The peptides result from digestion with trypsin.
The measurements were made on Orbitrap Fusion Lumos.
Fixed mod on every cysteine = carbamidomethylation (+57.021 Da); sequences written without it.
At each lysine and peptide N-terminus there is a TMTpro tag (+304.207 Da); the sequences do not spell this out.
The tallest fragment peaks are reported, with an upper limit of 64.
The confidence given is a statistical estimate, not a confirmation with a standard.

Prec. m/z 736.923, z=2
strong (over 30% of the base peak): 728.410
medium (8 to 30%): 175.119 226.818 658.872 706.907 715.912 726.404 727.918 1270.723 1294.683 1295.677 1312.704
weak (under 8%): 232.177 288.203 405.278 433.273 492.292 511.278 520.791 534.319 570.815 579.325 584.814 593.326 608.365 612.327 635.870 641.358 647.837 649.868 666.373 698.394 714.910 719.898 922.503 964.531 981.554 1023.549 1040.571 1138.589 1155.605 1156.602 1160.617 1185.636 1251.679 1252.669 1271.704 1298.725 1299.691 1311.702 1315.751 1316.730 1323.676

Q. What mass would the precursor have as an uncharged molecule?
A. Mass (neutral) 1471.831 Da, computed as (m/z − 1.00728) × 2.

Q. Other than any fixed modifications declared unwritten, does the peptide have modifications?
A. No reportable modification.

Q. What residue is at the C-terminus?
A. Arginine [R].

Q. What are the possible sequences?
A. QTGRPHGFLR
Estimated confidence: almost certain
Not ruled out: none in contention

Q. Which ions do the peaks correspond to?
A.
175.119 y1+
288.203 y2+
405.278 a1+
433.273 b1+
492.292 y4+
511.278 b7-NH3++
520.791 y9++
534.319 b2+
584.814 b8-NH3++
593.326 b8++
612.327 y5-NH3+
641.358 b9-NH3++
649.868 b9++
726.404 y6+
727.918 prec-H2O++
728.410 prec-NH3++
922.503 y8-NH3+
964.531 b6-NH3+
981.554 b6+
1023.549 y9-NH3+
1040.571 y9+
1185.636 b8+
1298.725 b9+